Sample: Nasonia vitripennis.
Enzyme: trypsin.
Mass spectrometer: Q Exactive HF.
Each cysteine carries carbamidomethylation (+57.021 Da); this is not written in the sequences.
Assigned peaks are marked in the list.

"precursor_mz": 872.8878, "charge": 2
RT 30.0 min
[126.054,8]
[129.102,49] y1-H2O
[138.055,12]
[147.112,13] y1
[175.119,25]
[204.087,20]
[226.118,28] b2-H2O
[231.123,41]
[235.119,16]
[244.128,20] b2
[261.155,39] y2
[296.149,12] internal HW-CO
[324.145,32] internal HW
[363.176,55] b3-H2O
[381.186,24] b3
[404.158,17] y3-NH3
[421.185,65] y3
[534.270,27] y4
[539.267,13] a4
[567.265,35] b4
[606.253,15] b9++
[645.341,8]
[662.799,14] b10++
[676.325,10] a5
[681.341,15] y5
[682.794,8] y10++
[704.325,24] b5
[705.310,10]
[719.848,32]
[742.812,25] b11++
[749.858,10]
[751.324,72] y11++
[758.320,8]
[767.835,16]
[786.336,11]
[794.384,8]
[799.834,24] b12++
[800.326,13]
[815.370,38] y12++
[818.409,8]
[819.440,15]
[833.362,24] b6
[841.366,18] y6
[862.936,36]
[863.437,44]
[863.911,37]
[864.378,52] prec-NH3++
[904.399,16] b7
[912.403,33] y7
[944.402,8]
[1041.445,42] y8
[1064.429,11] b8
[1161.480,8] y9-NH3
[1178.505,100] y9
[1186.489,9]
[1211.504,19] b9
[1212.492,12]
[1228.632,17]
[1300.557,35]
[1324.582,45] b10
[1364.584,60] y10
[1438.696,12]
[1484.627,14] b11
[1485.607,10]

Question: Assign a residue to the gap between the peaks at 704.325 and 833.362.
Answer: They sit 129.037 apart, and that matches glutamate (E) (residue mass 129.043).

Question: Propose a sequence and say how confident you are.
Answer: DKHWHEACFLCNK (confident, 99%)